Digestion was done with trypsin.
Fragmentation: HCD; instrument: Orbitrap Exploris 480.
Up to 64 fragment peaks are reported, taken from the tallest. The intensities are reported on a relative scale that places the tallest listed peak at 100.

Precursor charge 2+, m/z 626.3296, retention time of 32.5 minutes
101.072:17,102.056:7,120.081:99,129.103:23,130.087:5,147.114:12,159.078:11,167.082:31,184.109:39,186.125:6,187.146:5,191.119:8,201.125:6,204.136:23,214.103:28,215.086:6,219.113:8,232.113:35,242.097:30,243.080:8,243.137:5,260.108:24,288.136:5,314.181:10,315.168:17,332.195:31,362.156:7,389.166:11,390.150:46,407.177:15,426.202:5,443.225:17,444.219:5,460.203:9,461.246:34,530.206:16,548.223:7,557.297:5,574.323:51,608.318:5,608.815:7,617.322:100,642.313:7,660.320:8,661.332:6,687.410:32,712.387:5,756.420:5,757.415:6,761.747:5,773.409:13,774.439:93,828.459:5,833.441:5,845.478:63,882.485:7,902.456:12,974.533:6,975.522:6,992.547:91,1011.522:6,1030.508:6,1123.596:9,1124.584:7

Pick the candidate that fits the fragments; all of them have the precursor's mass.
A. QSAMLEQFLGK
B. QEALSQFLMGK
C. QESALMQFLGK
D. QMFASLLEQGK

Answer: D
Compare the matched b and y ions: 3 for A, 3 for B, 3 for C and 11 for D.

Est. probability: 99%
Fragment assignments:
- 147.11: y1 +K
- 204.14: y2 +G
- 332.20: y3 +Q
- 574.32: y5 +LE
- 687.41: y6 +L
- 774.44: y7 +S
- 845.48: y8 +A
- 992.55: y9 +F
- 1123.60: y10 +M
- 260.11: b2 +QM
- 407.18: b3 +F
- 129.10: y1-H2O
- 130.09: y1-NH3
- 186.13: y2-H2O
- 314.18: y3-H2O
- 315.17: y3-NH3
- 443.23: y4-H2O
- 557.30: y5-NH3
- 757.42: y7-NH3
- 828.46: y8-NH3
- 974.53: y9-H2O
- 975.52: y9-NH3
- 242.10: b2-H2O
- 243.08: b2-NH3
- 389.17: b3-H2O
- 390.15: b3-NH3
- 460.20: b4-H2O
- 548.22: b5-NH3
- 660.32: b6-H2O
- 773.41: b7-H2O
- 902.46: b8-H2O
- 1030.51: b9-H2O
- 101.07: a1
- 232.11: a2
- 617.32: precursor-H2O²⁺
- 159.08: int AS
- 191.12: int FA-CO
- 201.13: int SL
- 219.11: int FA
- 243.14: int LE
- 102.06: immonium E
- 120.08: immonium F